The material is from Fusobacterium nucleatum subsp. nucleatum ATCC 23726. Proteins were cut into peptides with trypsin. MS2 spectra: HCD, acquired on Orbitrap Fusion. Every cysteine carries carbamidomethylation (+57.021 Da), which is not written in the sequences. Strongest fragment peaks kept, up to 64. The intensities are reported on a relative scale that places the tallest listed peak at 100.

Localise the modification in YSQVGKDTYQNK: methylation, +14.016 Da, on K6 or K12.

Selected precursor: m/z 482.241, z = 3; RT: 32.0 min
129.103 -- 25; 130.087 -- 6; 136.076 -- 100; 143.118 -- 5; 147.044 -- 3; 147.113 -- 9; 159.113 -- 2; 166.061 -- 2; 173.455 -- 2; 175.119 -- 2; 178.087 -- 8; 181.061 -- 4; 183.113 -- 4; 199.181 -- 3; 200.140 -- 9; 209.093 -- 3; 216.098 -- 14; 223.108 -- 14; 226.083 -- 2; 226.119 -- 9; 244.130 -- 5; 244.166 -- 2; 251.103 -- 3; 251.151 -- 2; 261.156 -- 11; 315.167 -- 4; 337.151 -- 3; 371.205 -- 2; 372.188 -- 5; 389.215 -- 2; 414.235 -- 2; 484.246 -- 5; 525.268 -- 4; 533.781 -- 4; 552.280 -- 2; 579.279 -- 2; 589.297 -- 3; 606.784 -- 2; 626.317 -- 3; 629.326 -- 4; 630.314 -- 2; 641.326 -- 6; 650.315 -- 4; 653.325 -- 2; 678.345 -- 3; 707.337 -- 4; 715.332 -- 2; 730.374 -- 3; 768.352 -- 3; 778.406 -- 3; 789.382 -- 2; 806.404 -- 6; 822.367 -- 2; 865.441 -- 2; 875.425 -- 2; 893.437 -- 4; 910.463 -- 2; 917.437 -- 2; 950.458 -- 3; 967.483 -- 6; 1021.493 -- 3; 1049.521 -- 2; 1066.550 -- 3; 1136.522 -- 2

On the basis of y1 at 147.113, y2 at 261.156 and y6 at 768.352, the site that fits is K6, not K12. The peptide is YSQVGK[Methyl]DTYQNK; the site is K6.

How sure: probable, 90%
Matched peaks: Y immonium at 136.076 | y1-H2O at 129.103 | int. SQ at 216.098 | a2 at 223.108 | y2 at 261.156 | y1 at 147.113 | int. GK[Methyl] at 200.140 | y1-NH3 at 130.087 | y11^2+ at 641.326 | y8 at 967.483 | y2-NH3 at 244.130 | y8^2+ at 484.246 | y3-NH3 at 372.188 | b8 at 893.437 | int. SQV at 315.167 | y9-NH3^2+ at 525.268 | y9^2+ at 533.781 | y10-NH3^2+ at 589.297 | y9 at 1066.550 | b2 at 251.103 | y6 at 768.352 | y8-NH3 at 950.458 | y7 at 910.463 | y4 at 552.280 | y5 at 653.325 | y3-H2O at 371.205 | a8 at 865.441 | y9-NH3 at 1049.521 | y3 at 389.215 | int. VGK[Methyl]D at 414.235 | b8-H2O at 875.425